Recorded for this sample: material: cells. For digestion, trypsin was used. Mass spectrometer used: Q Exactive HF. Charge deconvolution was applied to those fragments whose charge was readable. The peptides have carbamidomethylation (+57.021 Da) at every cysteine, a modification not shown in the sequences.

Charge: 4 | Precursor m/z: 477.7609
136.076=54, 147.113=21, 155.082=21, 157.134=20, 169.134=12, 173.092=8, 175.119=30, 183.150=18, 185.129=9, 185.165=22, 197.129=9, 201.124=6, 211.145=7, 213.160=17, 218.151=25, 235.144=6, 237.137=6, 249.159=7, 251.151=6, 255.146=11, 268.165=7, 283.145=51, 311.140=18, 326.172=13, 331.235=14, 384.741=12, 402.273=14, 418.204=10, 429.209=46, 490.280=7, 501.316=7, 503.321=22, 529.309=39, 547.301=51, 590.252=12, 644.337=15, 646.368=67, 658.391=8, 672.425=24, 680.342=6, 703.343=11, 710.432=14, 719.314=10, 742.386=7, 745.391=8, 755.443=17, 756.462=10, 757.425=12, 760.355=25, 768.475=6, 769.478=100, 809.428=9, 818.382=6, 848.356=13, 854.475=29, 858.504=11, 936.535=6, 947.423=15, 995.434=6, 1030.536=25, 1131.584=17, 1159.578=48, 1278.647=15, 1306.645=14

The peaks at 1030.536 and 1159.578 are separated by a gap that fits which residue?
A residue mass of 129.043, that of glutamate (E), matches the observed gap of 129.042.

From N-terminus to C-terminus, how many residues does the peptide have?
It contains 17 residues.

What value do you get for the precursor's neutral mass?
Take the m/z, subtract 1.00728, multiply what remains by 4, and you get 1907.014 Da.

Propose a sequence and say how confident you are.
VLVHESIHDEFVTALAK [0.99]

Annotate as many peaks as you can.
m/z 1159.578: b10
m/z 1030.536: b9
m/z 218.151: y2
m/z 503.321: y5
m/z 185.165: a2
m/z 147.113: y1
m/z 1131.584: a10
m/z 213.160: b2
m/z 1278.647: a11
m/z 402.273: y4
m/z 1306.645: b11
m/z 331.235: y3
m/z 201.124: y2-NH3

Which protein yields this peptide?
Gamma-aminobutyraldehyde dehydrogenase (prr2, A0ABY3Z2F9), residues 296 to 312.

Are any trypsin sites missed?
Count: 0.

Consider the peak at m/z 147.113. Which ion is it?
m/z 147.113 is labelled y1, which refers to the last residue (K), charge 1+.